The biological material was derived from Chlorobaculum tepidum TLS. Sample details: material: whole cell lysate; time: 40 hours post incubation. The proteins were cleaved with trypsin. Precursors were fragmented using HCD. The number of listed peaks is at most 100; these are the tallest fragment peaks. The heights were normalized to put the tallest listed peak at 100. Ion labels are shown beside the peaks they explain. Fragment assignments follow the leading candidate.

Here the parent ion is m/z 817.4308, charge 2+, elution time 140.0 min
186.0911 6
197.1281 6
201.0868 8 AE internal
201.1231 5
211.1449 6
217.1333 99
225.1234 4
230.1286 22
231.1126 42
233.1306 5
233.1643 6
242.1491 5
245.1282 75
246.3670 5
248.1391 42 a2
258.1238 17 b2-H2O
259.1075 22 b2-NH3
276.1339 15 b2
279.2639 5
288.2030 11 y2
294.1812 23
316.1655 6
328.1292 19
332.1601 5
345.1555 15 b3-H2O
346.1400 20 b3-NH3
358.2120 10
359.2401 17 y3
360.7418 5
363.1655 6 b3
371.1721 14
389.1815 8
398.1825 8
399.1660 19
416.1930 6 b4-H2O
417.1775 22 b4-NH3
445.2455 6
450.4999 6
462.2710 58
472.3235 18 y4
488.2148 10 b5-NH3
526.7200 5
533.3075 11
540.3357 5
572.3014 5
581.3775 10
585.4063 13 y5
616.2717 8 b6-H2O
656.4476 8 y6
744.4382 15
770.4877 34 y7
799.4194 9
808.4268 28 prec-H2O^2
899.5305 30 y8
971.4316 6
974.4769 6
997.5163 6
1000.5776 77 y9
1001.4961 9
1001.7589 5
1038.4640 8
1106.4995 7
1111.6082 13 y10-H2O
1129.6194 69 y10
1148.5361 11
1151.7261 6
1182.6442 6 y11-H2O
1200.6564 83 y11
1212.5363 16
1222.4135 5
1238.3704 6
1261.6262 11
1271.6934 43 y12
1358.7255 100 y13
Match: QFSAAETENAILALR
Confidence: 99%
PTMs: none
Elemental formula: C71H116N20O24
Mass error: -0.1 ppm
Intensity explained: 54%
Order not fixed by the main ion series: Q1-F2, L14-R15